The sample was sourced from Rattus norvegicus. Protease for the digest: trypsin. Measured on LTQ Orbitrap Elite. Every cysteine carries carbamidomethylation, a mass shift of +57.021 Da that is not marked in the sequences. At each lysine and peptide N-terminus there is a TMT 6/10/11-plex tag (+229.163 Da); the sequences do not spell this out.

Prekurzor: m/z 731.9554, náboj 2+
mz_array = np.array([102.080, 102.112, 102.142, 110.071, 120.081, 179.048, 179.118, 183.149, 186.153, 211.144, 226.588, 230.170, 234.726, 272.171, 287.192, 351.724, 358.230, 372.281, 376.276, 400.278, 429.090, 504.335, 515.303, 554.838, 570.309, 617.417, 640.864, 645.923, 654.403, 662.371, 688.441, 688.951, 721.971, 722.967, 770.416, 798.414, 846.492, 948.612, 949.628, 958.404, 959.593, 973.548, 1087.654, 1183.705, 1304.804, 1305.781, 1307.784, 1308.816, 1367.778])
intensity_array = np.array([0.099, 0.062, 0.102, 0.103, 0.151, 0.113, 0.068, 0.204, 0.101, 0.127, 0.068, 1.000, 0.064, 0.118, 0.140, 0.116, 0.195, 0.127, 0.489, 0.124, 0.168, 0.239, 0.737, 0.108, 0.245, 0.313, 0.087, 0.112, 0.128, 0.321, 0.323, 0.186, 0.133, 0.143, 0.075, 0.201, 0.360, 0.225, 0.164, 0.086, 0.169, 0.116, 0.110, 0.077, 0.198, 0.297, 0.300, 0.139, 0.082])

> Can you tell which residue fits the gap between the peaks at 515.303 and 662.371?
They sit 147.068 apart, and that matches phenylalanine (F) (residue mass 147.068).

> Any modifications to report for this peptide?
Nope.

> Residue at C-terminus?
The residue is lysine (K).

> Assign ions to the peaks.
376.276 y1
504.335 y2
617.417 y3
948.612 y6
287.192 b1
400.278 b2
515.303 b3
662.371 b4
846.492 b6
372.281 a2
120.081 Imm-F
230.170 tag ion

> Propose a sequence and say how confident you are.
GLDFALLQK
Confidence: firm

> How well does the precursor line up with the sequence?
Compared with the calculated m/z (731.9553), the error amounts to +0.1 ppm.

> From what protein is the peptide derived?
Protein Red (Ik, Q66HG8), residues 165 to 173 (other genes whose proteins hold it: 1).